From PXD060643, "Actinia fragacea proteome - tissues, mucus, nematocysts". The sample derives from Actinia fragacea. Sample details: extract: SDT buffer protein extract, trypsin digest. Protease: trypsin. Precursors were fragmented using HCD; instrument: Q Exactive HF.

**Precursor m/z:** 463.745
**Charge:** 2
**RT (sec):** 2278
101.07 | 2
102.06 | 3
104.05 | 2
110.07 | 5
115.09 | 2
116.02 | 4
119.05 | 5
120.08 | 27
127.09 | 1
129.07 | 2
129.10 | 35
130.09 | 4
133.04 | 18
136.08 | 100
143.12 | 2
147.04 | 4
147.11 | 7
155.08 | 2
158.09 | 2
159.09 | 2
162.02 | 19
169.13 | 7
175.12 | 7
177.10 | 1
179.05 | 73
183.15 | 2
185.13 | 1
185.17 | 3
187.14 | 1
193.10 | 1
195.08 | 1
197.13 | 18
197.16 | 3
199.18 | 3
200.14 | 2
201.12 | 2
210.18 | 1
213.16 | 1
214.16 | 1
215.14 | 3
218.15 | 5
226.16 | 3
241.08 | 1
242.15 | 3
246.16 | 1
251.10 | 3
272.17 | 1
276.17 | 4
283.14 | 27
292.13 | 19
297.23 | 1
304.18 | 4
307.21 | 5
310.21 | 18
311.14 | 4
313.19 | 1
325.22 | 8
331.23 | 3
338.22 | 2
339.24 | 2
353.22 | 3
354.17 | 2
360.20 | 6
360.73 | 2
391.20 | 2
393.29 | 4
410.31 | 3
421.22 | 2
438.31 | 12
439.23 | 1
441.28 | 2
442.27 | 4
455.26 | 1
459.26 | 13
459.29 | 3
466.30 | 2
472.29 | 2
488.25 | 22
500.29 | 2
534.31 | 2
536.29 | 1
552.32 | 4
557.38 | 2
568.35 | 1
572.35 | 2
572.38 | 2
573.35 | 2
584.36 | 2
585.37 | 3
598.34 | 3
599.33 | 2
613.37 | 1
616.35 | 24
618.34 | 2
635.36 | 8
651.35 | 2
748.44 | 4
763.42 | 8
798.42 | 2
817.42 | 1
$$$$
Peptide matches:
1. YFKPVLC(+57.02) [99%]
Calculated mass: 925.4732 Da
Explained intensity: 63%
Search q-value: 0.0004
Assignments: {"imm. F": 120.08, "imm. C(cam)": 133.04, "imm. Y": 136.08, "int. PV-CO": 169.13, "y1": 179.05, "int. VL-CO": 185.17, "int. PV": 197.13, "int. VL": 213.16, "int. KP": 226.16, "int. FK": 276.17, "a2": 283.14, "y2": 292.13, "int. PVL": 310.21, "b2": 311.14, "int. KPV": 325.22, "y3": 391.20, "b3-H2O": 421.22, "int. KPVL": 438.31, "b3": 439.23, "int. FKPV": 472.29, "y4": 488.25, "b4": 536.29, "y5": 616.35, "b5": 635.36, "b6": 748.44, "y6": 763.42}